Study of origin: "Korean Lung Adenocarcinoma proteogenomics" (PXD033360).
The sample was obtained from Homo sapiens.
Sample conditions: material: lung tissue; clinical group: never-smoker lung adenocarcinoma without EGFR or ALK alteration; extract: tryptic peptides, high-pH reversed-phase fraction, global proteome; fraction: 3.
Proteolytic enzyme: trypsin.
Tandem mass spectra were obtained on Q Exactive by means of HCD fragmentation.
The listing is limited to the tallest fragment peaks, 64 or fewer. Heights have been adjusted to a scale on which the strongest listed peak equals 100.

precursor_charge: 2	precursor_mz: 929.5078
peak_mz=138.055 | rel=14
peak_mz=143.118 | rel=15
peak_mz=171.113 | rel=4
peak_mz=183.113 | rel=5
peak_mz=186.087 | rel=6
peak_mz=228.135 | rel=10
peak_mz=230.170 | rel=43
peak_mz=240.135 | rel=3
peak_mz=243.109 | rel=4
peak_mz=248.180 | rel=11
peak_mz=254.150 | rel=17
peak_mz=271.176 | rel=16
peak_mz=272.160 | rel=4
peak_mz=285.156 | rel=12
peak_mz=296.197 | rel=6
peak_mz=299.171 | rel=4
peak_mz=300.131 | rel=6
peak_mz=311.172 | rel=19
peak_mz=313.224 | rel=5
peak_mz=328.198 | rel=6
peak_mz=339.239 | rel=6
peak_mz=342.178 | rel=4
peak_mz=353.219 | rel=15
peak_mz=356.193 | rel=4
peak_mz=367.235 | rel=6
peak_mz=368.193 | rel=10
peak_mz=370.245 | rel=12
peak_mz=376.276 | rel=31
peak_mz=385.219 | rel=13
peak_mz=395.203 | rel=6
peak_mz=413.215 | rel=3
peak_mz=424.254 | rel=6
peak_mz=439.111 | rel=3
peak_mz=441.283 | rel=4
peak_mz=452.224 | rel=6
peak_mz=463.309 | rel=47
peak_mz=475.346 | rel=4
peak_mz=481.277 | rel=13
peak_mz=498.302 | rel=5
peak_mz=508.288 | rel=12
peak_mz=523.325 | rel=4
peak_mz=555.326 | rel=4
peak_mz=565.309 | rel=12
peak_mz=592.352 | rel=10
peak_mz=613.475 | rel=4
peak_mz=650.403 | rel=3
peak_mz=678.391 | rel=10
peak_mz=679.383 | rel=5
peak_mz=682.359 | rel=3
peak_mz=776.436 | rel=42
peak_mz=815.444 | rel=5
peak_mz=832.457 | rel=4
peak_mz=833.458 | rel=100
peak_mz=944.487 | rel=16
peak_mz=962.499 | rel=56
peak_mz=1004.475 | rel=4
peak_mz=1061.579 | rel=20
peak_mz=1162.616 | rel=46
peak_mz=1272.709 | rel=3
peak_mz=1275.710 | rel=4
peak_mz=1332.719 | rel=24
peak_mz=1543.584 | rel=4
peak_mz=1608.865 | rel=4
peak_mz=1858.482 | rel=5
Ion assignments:
ion	m/z
y_1+ +K(tmt)	376.276
y_2+ +S	463.309
y_3+ +E	592.352
y_4+ +S	679.383
y_5+ +P	776.436
y_6+ +G	833.458
y_7+ +E	962.499
y_9+ +TV	1162.616
y_10+ +I	1275.710
y_11+ +G	1332.719
b_3+ +GAG	186.087
b_4+ +I	299.171
b_5+ +G	356.193
b_6+ +G	413.215
y_6-H2O+	815.444
y_7-H2O+	944.487
b_6-H2O+	395.203
b_7-H2O+	508.288
b_8-H2O+	565.309
b_9-H2O+	678.391
a_4+	271.176
a_5+	328.198
a_6+	385.219
internal-GI-CO	143.118
internal-GI	171.113
internal-GIG	228.135
internal-GIT-H2O	254.150
internal-GIT	272.160
internal-GIGG	285.156
tag ion	230.170
Peptide matches:
* GAGIGGLGITVEGPSESK(tmt) (near certain, 99%)
Chemical formula: C77[13C]4H137N20[15N]O28 | Precursor error: -1.9 ppm | Intensity explained: 72% | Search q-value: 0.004 | Residues the ladder does not order: G1-G3, T10-V11